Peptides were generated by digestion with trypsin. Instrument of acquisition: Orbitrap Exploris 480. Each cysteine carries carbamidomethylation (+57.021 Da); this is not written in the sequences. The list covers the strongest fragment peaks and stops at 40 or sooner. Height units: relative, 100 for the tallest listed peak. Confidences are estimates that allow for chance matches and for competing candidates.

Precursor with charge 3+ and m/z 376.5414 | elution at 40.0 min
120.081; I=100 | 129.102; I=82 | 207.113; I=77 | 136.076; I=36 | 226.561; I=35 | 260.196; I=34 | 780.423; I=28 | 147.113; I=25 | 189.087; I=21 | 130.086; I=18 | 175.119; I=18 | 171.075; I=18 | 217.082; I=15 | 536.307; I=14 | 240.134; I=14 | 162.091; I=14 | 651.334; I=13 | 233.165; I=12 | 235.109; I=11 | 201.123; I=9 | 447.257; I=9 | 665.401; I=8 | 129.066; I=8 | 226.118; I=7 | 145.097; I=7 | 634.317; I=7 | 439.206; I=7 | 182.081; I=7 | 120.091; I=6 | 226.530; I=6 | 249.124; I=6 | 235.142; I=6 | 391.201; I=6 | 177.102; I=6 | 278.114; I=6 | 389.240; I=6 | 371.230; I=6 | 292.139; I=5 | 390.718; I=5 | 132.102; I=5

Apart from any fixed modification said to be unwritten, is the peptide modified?
No, none to report.

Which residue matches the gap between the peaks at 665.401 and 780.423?
A residue mass of 115.027, that of aspartate (D), matches the observed gap of 115.022.

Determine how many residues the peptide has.
It contains 9 residues.

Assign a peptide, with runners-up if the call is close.
SFIDKNYIK 99%

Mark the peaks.
* 120.08 = immonium F
* 129.10 = y1-H2O
* 130.09 = y1-NH3
* 136.08 = immonium Y
* 147.11 = y1
* 207.11 = a2
* 235.11 = b2
* 260.20 = y2
* 278.11 = NY internal
* 390.72 = y6++
* 447.26 = y7++
* 665.40 = y5
* 780.42 = y6

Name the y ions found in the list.
y1, y2, y5, y6 and y7.